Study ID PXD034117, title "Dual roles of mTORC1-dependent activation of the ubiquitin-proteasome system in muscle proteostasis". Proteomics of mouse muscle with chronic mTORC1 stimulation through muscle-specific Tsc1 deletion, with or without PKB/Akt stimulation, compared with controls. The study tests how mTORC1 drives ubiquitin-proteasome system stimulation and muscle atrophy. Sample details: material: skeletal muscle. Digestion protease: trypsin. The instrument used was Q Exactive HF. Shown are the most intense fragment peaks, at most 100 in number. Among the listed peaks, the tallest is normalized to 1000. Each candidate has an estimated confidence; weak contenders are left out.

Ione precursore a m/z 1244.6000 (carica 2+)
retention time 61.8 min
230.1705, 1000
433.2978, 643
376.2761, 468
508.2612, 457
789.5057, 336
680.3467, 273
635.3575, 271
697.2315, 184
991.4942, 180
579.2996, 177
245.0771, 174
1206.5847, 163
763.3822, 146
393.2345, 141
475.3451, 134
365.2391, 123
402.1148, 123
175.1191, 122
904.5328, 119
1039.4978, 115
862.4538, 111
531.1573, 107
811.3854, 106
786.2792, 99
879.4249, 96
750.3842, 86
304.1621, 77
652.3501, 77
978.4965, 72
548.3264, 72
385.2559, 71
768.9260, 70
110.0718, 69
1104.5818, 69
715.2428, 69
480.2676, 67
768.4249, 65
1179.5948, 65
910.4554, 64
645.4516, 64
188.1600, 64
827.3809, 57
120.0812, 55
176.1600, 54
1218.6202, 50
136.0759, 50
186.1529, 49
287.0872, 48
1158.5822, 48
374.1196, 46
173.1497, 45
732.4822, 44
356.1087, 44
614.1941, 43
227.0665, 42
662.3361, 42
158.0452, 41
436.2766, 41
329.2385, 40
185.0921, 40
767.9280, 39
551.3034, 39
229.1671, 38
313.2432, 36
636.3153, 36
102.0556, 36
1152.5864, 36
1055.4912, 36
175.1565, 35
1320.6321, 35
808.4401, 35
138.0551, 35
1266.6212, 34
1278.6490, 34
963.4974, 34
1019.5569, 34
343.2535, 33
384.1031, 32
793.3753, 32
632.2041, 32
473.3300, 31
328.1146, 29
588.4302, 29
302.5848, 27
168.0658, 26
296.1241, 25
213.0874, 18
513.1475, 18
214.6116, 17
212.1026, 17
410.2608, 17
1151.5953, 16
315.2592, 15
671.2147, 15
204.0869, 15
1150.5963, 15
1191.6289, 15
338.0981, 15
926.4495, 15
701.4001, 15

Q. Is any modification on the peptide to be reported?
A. Yes, it carries a TMT 6/10/11-plex tag on the N-terminus, oxidation on M11 and a TMT 6/10/11-plex tag on K18.

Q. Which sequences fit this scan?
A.
1. (tmt)-YDATMVEINPM(ox)VEDSDGK(tmt) (highly likely)
2. (tmt)-YDATM(ox)VEINPMVEDSDGK(tmt) (less likely)
Positional isomers that this scan does not fully resolve.

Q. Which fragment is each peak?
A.
- 230.1705: intact tag
- 433.2978: y2
- 376.2761: y1
- 508.2612: b2
- 680.3467: b4
- 635.3575: y4
- 579.2996: b3
- 393.2345: b1
- 365.2391: a1
- 1039.4978: b7
- 811.3854: b5
- 879.4249: y6
- 750.3842: y5
- 652.3501: a4
- 978.4965: y7
- 548.3264: y3
- 480.2676: a2
- 910.4554: b6
- 136.0759: immonium Y
- 1158.5822: y9-64
- 662.3361: b4-18
- 551.3034: a3
- 102.0556: immonium E
- 1152.5864: b8
- 1266.6212: b9
- 793.3753: b5-18

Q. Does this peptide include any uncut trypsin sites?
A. Count: 0.

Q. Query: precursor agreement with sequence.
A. The computed m/z is 1244.6030; the error is therefore -2.4 ppm.